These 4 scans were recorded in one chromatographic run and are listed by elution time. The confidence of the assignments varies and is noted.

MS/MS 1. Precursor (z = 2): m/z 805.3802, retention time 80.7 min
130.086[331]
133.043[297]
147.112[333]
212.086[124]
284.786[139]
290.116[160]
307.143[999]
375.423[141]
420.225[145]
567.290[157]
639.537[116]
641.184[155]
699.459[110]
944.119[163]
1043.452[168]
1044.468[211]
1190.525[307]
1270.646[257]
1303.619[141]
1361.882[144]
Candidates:
* (+43.01)-DIEREDIEFIC(+57.02)K (long shot)
Assigned peaks:
130.086[331] "y1-NH3"
133.043[297] "imm. C(cam)"
147.112[333] "y1"
212.086[124] "?"
284.786[139] "?"
290.116[160] "y2-NH3"
307.143[999] "y2"
375.423[141] "?"
420.225[145] "y3"
567.290[157] "y4"
639.537[116] "?"
641.184[155] "?"
699.459[110] "?"
944.119[163] "?"
1043.452[168] "b8"
1044.468[211] "?"
1190.525[307] "b9"
1270.646[257] "?"
1303.619[141] "b10"
1361.882[144] "?"

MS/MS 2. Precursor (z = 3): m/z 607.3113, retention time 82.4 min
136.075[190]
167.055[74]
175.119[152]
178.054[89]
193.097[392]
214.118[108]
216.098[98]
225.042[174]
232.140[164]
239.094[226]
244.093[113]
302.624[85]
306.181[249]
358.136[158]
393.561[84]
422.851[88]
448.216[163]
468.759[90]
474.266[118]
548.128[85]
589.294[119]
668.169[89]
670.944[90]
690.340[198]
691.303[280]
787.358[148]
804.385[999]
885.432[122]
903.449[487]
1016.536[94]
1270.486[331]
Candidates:
* (+57.02)-YINENLIVNTDELGR (likely)
Assigned peaks:
136.075[190] "imm. Y"
167.055[74] "?"
175.119[152] "y1"
178.054[89] "?"
193.097[392] "a1"
214.118[108] "internal-VN"
216.098[98] "internal-NT"
225.042[174] "?"
232.140[164] "y2"
239.094[226] "?"
244.093[113] "internal-NE"
302.624[85] "?"
306.181[249] "a2"
358.136[158] "internal-NEN"
393.561[84] "?"
422.851[88] "?"
448.216[163] "b3"
468.759[90] "?"
474.266[118] "y4"
548.128[85] "?"
589.294[119] "y5"
668.169[89] "?"
670.944[90] "?"
690.340[198] "y6"
691.303[280] "b5"
787.358[148] "b6-NH3"
804.385[999] "b6"
885.432[122] "y8-H2O"
903.449[487] "y8"
1016.536[94] "b8"
1270.486[331] "?"

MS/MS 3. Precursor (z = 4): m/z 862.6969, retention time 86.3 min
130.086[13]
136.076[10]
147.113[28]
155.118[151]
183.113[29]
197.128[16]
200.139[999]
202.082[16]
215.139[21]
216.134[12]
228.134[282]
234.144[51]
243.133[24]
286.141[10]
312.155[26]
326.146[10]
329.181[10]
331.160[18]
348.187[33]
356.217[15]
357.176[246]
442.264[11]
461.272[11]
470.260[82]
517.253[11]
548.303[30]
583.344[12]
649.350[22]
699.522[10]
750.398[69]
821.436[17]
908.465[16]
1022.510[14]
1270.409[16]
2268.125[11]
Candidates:
* (+57.02)-GIEILTDMSRPVELSDRETLLNSATTSLNSK (toss-up)
Assigned peaks:
130.086[13] "y1-NH3"
136.076[10] "?"
147.113[28] "y1"
155.118[151] "?"
183.113[29] "?"
197.128[16] "internal-PV"
200.139[999] "a2"
202.082[16] "internal-NS"
215.139[21] "internal-LT"
216.134[12] "y2-H2O"
228.134[282] "b2"
234.144[51] "y2"
243.133[24] "internal-IE"
286.141[10] "?"
312.155[26] "?"
326.146[10] "?"
329.181[10] "a3"
331.160[18] "y3-NH3"
348.187[33] "y3"
356.217[15] "internal-IEI"
357.176[246] "b3"
442.264[11] "a4"
461.272[11] "y4"
470.260[82] "b4"
517.253[11] "?"
548.303[30] "y5"
583.344[12] "b5"
649.350[22] "y6"
699.522[10] "?"
750.398[69] "y7"
821.436[17] "y8"
908.465[16] "y9"
1022.510[14] "y10"
1270.409[16] "?"
2268.125[11] "?"

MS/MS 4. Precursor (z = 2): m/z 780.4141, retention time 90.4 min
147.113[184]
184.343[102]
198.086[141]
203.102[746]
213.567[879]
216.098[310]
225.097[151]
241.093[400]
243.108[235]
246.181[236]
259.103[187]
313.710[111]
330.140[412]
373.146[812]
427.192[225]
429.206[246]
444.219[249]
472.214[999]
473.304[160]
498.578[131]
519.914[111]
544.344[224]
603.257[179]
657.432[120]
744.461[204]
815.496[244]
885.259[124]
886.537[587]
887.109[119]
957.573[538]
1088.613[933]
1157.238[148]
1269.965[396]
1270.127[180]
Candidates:
* (+43.01)-SQNVMAAASIANIVK (very likely)
Mass error: -0.1 ppm
Assigned peaks:
147.113[184] "y1"
184.343[102] "?"
198.086[141] "?"
203.102[746] "?"
213.567[879] "?"
216.098[310] "?"
225.097[151] "?"
241.093[400] "b2-H2O"
243.108[235] "internal-QN"
246.181[236] "y2"
259.103[187] "b2"
313.710[111] "?"
330.140[412] "?"
373.146[812] "b3"
427.192[225] "?"
429.206[246] "?"
444.219[249] "a4"
472.214[999] "b4"
473.304[160] "y4"
498.578[131] "?"
519.914[111] "?"
544.344[224] "y5"
603.257[179] "b5"
657.432[120] "y6"
744.461[204] "y7"
815.496[244] "y8"
885.259[124] "?"
886.537[587] "y9"
887.109[119] "?"
957.573[538] "y10"
1088.613[933] "y11"
1157.238[148] "?"
1269.965[396] "?"
1270.127[180] "?"

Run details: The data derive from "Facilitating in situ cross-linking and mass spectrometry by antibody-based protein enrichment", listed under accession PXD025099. Source organism: Homo sapiens. The study tests whether antibody-based enrichment after in situ cross-linking of living cells raises the number of cross-links identified on a target protein and its interactors. Here cell lysates were immunoprecipitated with an antibody against the CCT chaperonin, after no cross-linking, formaldehyde cross-linking or DSS cross-linking. The sample was digested using trypsin. Acquired on Q Exactive HF with HCD.